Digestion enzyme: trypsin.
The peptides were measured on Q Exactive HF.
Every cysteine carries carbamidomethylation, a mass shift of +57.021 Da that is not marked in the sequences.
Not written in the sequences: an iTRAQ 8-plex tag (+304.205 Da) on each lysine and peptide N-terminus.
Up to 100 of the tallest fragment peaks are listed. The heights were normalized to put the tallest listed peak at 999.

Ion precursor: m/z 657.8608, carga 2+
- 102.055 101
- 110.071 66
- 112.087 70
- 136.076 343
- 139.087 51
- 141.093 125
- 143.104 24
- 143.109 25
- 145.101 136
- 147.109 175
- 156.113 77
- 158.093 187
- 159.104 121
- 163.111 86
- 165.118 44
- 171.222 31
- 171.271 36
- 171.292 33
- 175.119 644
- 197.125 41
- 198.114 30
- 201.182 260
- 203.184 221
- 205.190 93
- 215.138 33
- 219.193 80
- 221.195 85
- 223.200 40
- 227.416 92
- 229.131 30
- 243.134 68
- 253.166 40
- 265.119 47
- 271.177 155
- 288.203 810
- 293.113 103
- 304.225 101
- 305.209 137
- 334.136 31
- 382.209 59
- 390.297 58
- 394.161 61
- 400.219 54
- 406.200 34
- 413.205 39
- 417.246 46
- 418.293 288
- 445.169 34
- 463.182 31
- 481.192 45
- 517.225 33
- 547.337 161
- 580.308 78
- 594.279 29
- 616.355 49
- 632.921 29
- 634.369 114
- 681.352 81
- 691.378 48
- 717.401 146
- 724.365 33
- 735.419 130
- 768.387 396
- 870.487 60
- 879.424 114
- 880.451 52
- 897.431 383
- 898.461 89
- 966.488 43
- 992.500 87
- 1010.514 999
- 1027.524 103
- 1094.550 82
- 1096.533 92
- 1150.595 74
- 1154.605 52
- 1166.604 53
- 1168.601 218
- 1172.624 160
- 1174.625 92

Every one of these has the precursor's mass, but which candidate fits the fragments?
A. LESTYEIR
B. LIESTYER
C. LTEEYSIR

Option A: LESTYEIR.

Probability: 99%
Peak assignments: y2 = 288.203 | y1 = 175.119 | y6 = 768.387 | y7 = 897.431 | imm Y = 136.076 | b1 = 418.293 | y1-NH3 = 158.093 | b2 = 547.337 | y2-NH3 = 271.177 | b4-H2O = 717.401 | b4 = 735.419 | y7-H2O = 879.424 | b3 = 634.369 | b6 = 1027.524 | internal-YE = 293.113 | imm E = 102.055 | y5 = 681.352 | y4 = 580.308 | imm R-NH3 = 112.087 | internal-EI = 243.134 | internal-TYE = 394.161 | a1 = 390.297 | y3-NH3 = 400.219 | b3-H2O = 616.355 | internal-TY = 265.119 | y3 = 417.246 | internal-ESTY = 481.192 | internal-YEI = 406.200 | internal-EI-CO = 215.138